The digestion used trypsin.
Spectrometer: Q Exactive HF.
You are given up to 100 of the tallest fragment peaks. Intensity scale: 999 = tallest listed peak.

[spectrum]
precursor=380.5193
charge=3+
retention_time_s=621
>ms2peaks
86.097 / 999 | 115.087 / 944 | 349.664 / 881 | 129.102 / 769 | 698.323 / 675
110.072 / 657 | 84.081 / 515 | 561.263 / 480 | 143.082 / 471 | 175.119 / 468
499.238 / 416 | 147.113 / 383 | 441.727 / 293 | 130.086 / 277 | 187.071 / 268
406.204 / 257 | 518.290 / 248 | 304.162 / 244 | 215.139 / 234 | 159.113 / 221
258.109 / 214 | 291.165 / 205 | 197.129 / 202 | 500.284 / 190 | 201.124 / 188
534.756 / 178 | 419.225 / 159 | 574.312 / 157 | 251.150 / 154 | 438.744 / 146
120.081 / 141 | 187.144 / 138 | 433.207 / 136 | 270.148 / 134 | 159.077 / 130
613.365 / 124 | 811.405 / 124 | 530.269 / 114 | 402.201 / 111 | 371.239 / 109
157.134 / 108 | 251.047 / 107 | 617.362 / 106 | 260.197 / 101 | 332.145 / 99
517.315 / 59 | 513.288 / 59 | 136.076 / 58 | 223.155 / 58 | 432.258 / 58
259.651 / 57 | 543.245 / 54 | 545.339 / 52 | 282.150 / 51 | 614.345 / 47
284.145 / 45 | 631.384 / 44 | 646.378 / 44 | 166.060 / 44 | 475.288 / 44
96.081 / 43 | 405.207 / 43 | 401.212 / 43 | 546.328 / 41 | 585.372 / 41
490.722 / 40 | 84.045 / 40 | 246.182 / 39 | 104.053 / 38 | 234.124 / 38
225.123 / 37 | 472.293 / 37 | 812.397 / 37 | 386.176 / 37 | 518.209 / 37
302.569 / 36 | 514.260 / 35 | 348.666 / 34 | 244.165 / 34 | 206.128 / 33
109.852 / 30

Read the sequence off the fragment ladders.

A precursor at m/z 380.5193 with charge 3+ means a neutral mass of 1138.536 Da.

y series, reading in from the C-terminus, initial value water plus a proton (19.018):
y1 175.119: +156.101 = R
y2 304.162: +129.043 = E
y3 433.207: +129.045 = E
y4 561.263: +128.056 = Q
y5 698.323: +137.060 = H
y6 811.405: +113.082 = L/I
Mass difference, last y ion to MH+: 328.14 = a gap that this step does not resolve

With a proton (1.007) as the starting point, the b ladder from the N-terminus reads:
b2 143.082: +142.075 = perhaps A + A
b3 258.109: +115.027 = D

Between the cleavages of b 258.109 and y 811.405, by the precursor mass: 71.04 = A

Combined: [gap 142.075]DALHQEER. These steps give only the mass of each gap. Each L may be isoleucine.

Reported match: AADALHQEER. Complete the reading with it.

AA accounts for the 142.075 gap (calc. 142.074).
The peptide's calculated mass is 1138.537 Da.

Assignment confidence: 99%
Peaks accounted for:
immonium E-18 84.045
immonium L/I 86.097
immonium H 110.072
a2 115.087
b2 143.082
AD-28 internal 159.077
y1 175.119
AD internal 187.071
LH-28 internal 223.155
LH internal 251.150
b3 258.109
y2 304.162
y5^2 349.664
y6^2 406.204
y3 433.207
y7^2 441.727
y8-17^2 490.722
y8^2 499.238
y9^2 534.756
y4 561.263
y5 698.323
y6 811.405